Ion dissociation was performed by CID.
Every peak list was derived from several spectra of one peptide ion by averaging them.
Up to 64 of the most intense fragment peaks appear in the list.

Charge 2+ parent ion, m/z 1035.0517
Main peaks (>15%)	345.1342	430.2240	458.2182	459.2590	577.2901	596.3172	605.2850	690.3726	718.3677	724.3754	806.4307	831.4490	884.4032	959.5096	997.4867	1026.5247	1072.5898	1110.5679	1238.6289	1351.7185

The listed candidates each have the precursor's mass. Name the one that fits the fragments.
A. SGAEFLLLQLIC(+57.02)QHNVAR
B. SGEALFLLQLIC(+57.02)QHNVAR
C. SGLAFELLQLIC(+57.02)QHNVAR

(B)
Number of matched b and y ions: 14 for A, 16 for B and 13 for C.

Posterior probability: 0.99
Peak identities:
459.2590 → y4
596.3172 → y5
724.3754 → y6
884.4032 → y7
997.4867 → y8
1110.5679 → y9
1238.6289 → y10
1351.7185 → y11
806.4307 → y13 2+
345.1342 → b4
458.2182 → b5
605.2850 → b6
718.3677 → b7
831.4490 → b8
959.5096 → b9
1072.5898 → b10
430.2240 → a5
577.2901 → a6
690.3726 → a7
1026.5247 → p-NH3 2+